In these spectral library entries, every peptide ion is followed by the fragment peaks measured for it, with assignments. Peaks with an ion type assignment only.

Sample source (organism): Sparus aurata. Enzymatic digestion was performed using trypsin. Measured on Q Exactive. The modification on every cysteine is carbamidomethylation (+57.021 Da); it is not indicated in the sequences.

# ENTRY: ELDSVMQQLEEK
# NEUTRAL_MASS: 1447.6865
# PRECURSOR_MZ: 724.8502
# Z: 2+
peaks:
102.06 | 26 "a1"
147.11 | 23 "y1"
215.14 | 73 "a2"
225.12 | 14 "b2-H2O"
340.15 | 28 "b3-H2O"
358.16 | 21 "b3"
387.19 | 21 "y3-H2O"
427.18 | 34 "b4-H2O"
518.28 | 20 "y4"
629.31 | 25 "y5-NH3"
646.34 | 25 "y5"
774.40 | 35 "y6"
905.44 | 100 "y7"
1004.50 | 25 "y8"
1206.55 | 31 "y10"
END
Conf.: 99%

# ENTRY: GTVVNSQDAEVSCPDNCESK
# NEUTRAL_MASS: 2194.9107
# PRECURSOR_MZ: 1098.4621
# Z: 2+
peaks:
240.13 | 55 "b3-H2O"
258.14 | 23 "b3"
357.21 | 16 "b4"
523.21 | 15 "y4"
637.26 | 31 "y5"
849.33 | 100 "y7"
1009.37 | 19 "y8"
1096.40 | 63 "y9"
1195.47 | 34 "y10"
1324.50 | 19 "y11"
1395.54 | 27 "y12"
1510.56 | 25 "y13"
1839.70 | 24 "y16"
END
Conf.: 99%